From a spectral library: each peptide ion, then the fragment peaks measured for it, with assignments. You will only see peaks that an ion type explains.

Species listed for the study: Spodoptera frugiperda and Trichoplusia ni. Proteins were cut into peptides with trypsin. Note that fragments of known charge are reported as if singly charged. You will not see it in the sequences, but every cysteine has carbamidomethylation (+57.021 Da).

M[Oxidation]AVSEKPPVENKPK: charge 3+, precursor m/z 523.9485
129.102 (29) "y1-H2O"
130.086 (3) "y1-NH3"
147.113 (8) "y1"
155.082 (1) "b2-CH4SO"
191.085 (19) "a2"
219.080 (15) "b2"
226.155 (8) "y2-H2O"
240.134 (8) "int(EK-H2O)"
244.166 (13) "y2"
254.150 (5) "b3-CH4SO"
258.146 (2) "int(EK)"
318.148 (12) "b3"
345.178 (2) "int(SEK)"
445.761 (2) "y8-H2O²⁺"
486.298 (2) "y4"
518.272 (2) "precursor-NH3³⁺"
568.307 (2) "int(PVENK)"
615.346 (3) "y5"
665.359 (12) "int(PPVENK)"
714.417 (2) "y6"
793.449 (2) "y7-H2O"
811.470 (18) "y7"
890.518 (2) "y8-H2O"
908.521 (100) "y8"
1036.615 (5) "y9"
1252.694 (31) "y11"
1351.755 (22) "y12"
1422.797 (11) "y13"
Confidence in the match: very strong